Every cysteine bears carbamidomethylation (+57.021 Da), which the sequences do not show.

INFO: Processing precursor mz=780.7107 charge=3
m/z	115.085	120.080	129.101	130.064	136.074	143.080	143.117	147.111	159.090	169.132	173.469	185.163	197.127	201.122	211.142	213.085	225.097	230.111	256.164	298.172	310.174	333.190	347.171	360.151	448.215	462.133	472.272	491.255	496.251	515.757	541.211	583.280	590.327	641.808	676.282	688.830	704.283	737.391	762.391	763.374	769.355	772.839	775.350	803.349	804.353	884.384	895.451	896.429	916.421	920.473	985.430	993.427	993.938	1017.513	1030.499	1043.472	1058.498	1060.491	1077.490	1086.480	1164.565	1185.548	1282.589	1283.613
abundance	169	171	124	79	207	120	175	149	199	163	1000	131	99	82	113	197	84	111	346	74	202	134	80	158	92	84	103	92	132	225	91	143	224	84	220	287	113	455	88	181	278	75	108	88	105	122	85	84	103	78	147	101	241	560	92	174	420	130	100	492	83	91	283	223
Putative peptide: AALVCVSHGYPVTTDWSWYK
Assignment confidence: 0.99
Modified residues: only the fixed ones
Elemental formula: C109H154N26O30S
Precursor error: +2.5 ppm
Matched intensity: 36%
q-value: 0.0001
Protein's organism: Labeo rohita
Neutral mass: 2339.110 Da
Ion assignments:
1086.480 y8
1058.498 b10
256.164 b3
1282.589 y10
769.355 y5
136.074 imm Y
310.174 y2
159.090 imm W
115.085 a2
147.111 y1
985.430 y7
583.280 y4
496.251 y3
129.101 y1-H2O
884.384 y6
143.080 b2
993.427 y16^2
1030.499 a10
448.215 b9^2
1185.548 y9
641.808 y10^2
298.172 internal-PVT

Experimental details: Origin (species): Labeo rohita. Recorded for this sample: material: intestine tissue; treatment: vehicle (PBS injection); time: 48 hours post infection. The digestion used trypsin. MS instrument: Orbitrap Fusion | fragmentation: HCD.